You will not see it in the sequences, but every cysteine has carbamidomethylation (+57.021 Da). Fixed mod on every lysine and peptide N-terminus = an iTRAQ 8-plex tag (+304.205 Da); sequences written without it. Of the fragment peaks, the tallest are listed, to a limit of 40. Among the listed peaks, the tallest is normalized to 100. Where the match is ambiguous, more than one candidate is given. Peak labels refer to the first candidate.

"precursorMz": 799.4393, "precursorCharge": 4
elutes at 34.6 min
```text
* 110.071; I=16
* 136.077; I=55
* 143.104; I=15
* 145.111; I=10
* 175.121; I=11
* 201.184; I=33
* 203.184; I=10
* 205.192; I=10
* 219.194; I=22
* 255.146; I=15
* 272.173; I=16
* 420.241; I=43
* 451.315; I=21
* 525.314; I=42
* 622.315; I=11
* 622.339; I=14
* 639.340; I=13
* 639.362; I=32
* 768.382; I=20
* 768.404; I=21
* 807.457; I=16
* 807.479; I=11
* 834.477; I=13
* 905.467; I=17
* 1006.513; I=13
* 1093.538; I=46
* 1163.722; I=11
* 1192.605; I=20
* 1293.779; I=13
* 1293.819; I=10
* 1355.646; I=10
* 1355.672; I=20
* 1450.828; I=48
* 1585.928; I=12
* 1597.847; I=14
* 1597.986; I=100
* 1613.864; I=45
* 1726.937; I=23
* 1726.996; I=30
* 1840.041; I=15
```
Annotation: y1+ 175.121, y2+ 272.173, y5+ 525.314, y6+ 639.362, y7+ 768.404, y8+ 905.467, y9+ 1006.513, y10+ 1093.538, y11+ 1192.605, y12+ 1355.672, b1+ 420.241, b5+ 1163.722, b8+ 1450.828, b9++ 807.457, b10+ 1726.996, b11+ 1840.041, y2-NH3+ 255.146, y6-NH3+ 622.339, immonium H 110.071, immonium Y 136.077
Best candidate: DKPTLTGEYLIYVSTHENPGVPR (firm)
Chemical formula: C130[13C]14H228N36[15N]2O43 | Calculated monoisotopic mass: 3193.7233 Da | Mass error: +1.5 ppm | Share of listed intensity explained: 55% | Bonds covered: 15 of 22 | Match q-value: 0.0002 | Precursor neutral mass: 3193.728 Da | Residues whose order the peaks leave open: K2-L5, T6-E8, P19-V21

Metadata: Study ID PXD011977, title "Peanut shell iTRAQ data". The biological source of the sample is Arachis hypogaea. The sample: run type: fraction series; material: shell; extract: high-pH reversed-phase peptide fraction; itraq channels: mixed treatment conditions. The peptides result from digestion with trypsin. Spectra from TripleTOF 5600.